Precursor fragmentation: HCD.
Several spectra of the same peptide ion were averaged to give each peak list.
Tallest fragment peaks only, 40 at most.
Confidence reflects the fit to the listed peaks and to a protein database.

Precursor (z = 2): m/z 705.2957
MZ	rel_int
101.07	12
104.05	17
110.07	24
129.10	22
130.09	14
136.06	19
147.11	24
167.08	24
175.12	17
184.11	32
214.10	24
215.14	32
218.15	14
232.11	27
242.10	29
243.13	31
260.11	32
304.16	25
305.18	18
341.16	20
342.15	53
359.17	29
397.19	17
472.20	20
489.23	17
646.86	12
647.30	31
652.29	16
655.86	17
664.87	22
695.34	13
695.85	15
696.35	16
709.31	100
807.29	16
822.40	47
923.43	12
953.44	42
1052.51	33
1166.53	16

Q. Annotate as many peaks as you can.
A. a1 = 101.07; Imm-M = 104.05; y1-18 = 129.10; y1-17 = 130.09; y1 = 147.11; y2 = 218.15; a2 = 232.11; b2-18 = 242.10; b2 = 260.11; y3 = 305.18; b3-18 = 341.16; b3-17 = 342.15; b3 = 359.17; b4-18 = 472.20; y5-98 = 489.23; y6-98 = 652.29; y7-98 = 709.31; y7 = 807.29; y8-98 = 822.40; y9-98 = 953.44; y10-98 = 1052.51

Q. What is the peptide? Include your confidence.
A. QMVMIGYS[+79.9663]DSAK (0.95)

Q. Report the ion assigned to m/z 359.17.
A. The peak at m/z 359.17 comes from b3, that is, the first 3 residues (QMV), charge 1+.